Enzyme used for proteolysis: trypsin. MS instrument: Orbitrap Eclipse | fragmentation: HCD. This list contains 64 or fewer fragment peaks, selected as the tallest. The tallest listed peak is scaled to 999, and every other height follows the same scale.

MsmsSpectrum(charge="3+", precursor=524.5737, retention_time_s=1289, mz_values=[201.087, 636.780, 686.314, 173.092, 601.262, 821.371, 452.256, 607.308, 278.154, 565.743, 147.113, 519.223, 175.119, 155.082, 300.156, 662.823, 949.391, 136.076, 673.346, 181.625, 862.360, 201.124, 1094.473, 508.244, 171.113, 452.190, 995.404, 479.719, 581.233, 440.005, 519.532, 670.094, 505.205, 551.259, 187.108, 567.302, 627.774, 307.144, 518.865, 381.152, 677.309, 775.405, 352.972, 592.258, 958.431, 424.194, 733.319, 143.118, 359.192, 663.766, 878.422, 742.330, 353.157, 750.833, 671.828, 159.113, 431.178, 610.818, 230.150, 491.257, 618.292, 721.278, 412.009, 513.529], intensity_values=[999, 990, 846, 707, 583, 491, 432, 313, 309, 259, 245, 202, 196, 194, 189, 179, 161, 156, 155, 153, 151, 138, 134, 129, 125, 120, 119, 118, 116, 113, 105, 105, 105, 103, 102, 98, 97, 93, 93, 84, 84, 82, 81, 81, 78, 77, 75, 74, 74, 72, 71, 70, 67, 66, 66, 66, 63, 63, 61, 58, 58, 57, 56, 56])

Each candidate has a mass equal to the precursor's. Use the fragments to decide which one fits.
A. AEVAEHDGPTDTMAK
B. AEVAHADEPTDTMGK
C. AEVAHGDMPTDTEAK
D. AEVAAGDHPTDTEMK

The answer is D, AEVAAGDHPTDTEMK.

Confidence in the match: 0.99
Peak labels: 143.12 = internal VA-CO, 147.11 = y1, 171.11 = internal VA, 173.09 = a2, 201.09 = b2, 278.15 = y2, 300.16 = b3, 381.15 = internal AGDH, 479.72 = y8(2+), 508.24 = y4, 565.74 = y10(2+), 592.26 = y11-H2O(2+), 601.26 = y11(2+), 627.77 = y12-H2O(2+), 636.78 = y12(2+), 677.31 = y13-H2O(2+), 686.31 = y13(2+), 742.33 = y14-NH3(2+), 750.83 = y14(2+), 821.37 = y7, 958.43 = y8